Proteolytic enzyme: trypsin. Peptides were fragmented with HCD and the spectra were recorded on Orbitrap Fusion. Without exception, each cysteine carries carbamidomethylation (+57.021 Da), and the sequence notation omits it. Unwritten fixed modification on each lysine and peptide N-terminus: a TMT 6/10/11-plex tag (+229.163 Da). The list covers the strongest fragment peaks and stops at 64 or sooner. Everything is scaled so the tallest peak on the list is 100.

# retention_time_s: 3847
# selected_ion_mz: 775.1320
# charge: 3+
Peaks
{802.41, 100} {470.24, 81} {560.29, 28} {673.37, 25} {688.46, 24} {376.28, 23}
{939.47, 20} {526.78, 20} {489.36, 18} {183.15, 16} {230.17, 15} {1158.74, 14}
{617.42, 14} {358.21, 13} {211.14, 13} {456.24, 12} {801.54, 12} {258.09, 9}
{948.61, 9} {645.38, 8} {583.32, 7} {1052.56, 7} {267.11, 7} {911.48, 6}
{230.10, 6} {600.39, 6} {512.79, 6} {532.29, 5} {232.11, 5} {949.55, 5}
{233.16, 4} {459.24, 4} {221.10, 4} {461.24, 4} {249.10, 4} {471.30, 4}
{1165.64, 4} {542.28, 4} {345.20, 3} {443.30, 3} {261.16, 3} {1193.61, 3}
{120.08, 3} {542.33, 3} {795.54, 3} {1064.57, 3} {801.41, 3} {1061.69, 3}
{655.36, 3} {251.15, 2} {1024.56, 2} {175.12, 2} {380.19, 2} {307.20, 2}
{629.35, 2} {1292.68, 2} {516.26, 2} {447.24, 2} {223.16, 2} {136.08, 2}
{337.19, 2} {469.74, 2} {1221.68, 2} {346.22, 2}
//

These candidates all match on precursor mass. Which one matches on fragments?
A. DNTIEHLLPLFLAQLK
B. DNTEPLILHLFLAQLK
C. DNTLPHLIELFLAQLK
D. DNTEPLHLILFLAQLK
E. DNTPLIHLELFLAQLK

Option: A; peptide: DNTIEHLLPLFLAQLK. Number of matched b and y ions: 19 for A, 10 for B, 11 for C, 10 for D and 10 for E.

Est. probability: 0.99
Identified fragments: 802.41 is b5, 470.24 is b6++, 560.29 is b3, 673.37 is b4, 688.46 is y4, 376.28 is y1, 939.47 is b6, 526.78 is b7++, 489.36 is y2, 183.15 is internal LP-CO, 230.17 is intact tag, 1158.74 is y8, 617.42 is y3, 358.21 is internal PLF, 211.14 is internal LP, 801.54 is y5, 948.61 is y6, 645.38 is a4, 583.32 is b8++, 1052.56 is b7, 267.11 is internal EH, 911.48 is a6, 600.39 is y3-NH3, 532.29 is a3, 233.16 is internal LF-CO, 459.24 is b2, 461.24 is b6-H2O++, 249.10 is internal EH-H2O, 471.30 is internal LPLF, 1165.64 is b8, 542.28 is b3-H2O, 345.20 is b1, 261.16 is internal LF, 120.08 is imm(F), 542.33 is internal PLFLA, 1061.69 is y7, 655.36 is b4-H2O, 251.15 is internal HL, 1024.56 is a7, 380.19 is internal IEH, 223.16 is internal HL-CO